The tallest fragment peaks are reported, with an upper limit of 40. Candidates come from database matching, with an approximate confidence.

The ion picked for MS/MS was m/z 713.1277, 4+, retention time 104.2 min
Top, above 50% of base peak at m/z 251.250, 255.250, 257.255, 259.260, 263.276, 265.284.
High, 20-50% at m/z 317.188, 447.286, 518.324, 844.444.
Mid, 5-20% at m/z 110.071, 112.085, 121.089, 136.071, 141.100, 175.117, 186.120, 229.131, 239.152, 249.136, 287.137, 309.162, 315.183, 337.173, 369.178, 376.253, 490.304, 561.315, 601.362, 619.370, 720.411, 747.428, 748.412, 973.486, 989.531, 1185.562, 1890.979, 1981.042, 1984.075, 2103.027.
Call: (tmtpro)-AAATQPDGK(tmtpro)DTPDEPWAFPAR
Conf.: 90%
Other possibilities: -
Modifications: a TMTpro tag on the N-terminus and a TMTpro tag on K9 | Precursor error: +6.2 ppm | Matched intensity: 23% | Backbone bonds with an ion: 10 of 20
Ions assigned: 112.085 -> immonium R-NH3, 175.117 -> y1, 229.131 -> y2-NH3, 376.253 -> b1, 447.286 -> b2, 518.324 -> b3, 561.315 -> y5, 601.362 -> b4-H2O, 619.370 -> b4, 747.428 -> b5, 844.444 -> y7, 973.486 -> y8, 1185.562 -> y10, 2103.027 -> y16

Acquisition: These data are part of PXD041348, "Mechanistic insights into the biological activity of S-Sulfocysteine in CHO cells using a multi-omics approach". Sample origin: Cricetulus griseus. Experimental condition: run type: fraction series; strain: CHO-K1 GS; material: cells; extract: tryptic peptides, high pH reversed-phase fraction; fraction: fraction 2. Proteins were subjected to digestion with trypsin. Instrument | timsTOF Pro.